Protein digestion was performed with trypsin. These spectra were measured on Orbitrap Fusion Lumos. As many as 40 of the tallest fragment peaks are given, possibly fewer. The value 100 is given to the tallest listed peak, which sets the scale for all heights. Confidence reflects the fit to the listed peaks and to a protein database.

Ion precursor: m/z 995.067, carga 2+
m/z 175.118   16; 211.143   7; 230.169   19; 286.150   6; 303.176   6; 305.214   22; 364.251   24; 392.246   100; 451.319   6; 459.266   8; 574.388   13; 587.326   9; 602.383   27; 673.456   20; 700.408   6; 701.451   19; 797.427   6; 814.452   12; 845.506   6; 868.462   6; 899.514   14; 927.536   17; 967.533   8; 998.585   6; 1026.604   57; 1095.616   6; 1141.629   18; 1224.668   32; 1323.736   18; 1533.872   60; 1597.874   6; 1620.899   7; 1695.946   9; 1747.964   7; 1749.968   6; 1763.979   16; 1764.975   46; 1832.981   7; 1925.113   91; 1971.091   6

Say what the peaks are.
392.246 [b1]; 1533.872 [y14-64]; 1026.604 [y9]; 1224.668 [y11-64]; 602.383 [b3]; 364.251 [a1]; 305.214 [tag ion]; 673.456 [a4]; 701.451 [b4]; 1323.736 [y12-64]; 1141.629 [y10]; 927.536 [y8]; 175.118 [y1]; 899.514 [b6-64]; 574.388 [a3]; 814.452 [y7]; 587.326 [y5]; 459.266 [y4]; 211.143 [PL internal]; 998.585 [b7-64]; 700.408 [y6]; 1597.874 [y14]; 797.427 [y7-17]; 303.176 [y2]; 286.150 [y2-17]

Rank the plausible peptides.
(tmtpro)-SPLVM(ox)DVLNIQGVQR
Certainty: probable, 90%

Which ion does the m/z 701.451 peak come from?
The identity of the m/z 701.451 peak is b4: the first 4 residues (SPLV), charge 1+.

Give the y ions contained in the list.
y1, y2, y4, y5, y6, y7, y8, y9, y10 and y14.

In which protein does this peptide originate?
Cytoplasmic dynein 1 heavy chain 1 (Dync1h1, Q9JHU4), residues 1583 to 1597.

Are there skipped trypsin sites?
There are none.